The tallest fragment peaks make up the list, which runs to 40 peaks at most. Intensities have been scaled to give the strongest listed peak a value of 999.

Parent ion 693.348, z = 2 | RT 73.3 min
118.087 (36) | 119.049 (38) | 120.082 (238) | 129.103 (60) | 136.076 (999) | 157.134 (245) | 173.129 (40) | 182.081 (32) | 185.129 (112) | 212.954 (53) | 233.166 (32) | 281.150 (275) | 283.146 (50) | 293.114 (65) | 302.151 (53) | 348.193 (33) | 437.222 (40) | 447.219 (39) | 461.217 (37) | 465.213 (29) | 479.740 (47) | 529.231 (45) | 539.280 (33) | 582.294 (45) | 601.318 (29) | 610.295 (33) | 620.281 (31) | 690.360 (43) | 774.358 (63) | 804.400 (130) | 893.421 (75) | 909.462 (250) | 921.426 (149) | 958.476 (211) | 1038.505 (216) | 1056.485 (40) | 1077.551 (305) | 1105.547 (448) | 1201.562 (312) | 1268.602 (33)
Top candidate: ALYEGRNPGFYV, confident
Modified residues: none | Elemental formula: C65H92N16O18 | Explained intensity: 82% | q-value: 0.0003 | From protein: 1-phosphatidylinositol 4,5-bisphosphate phosphodiesterase gamma-1 (PLCG1, P19174) | Protein's organism: Homo sapiens | Neutral mass: 1384.681 Da | Order not fixed by the main ion series: A1-L2, G5-R6, P8-G9
Assignments: 118.09 -> y1 | 120.08 -> Imm-F | 136.08 -> Imm-Y | 157.13 -> a2 | 185.13 -> b2 | 281.15 -> y2 | 293.11 -> internal-YE | 302.15 -> internal-PGF | 348.19 -> b3 | 465.21 -> internal-PGFY | 479.74 -> b9²⁺ | 582.29 -> y5 | 690.36 -> b6 | 804.40 -> b7 | 909.46 -> y8 | 958.48 -> b9 | 1038.51 -> y9 | 1077.55 -> a10 | 1105.55 -> b10 | 1201.56 -> y10 | 1268.60 -> b11

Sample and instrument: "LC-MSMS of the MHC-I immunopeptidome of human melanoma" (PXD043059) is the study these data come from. The sample was taken from Homo sapiens. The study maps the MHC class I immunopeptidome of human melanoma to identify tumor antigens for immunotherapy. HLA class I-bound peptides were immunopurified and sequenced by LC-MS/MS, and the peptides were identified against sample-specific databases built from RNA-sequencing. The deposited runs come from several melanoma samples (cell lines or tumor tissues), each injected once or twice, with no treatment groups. Experimental condition: extract: MHC class I immunoprecipitated peptides. No enzymatic digestion preceded the measurement of these peptides. Instrument used: orbitrap.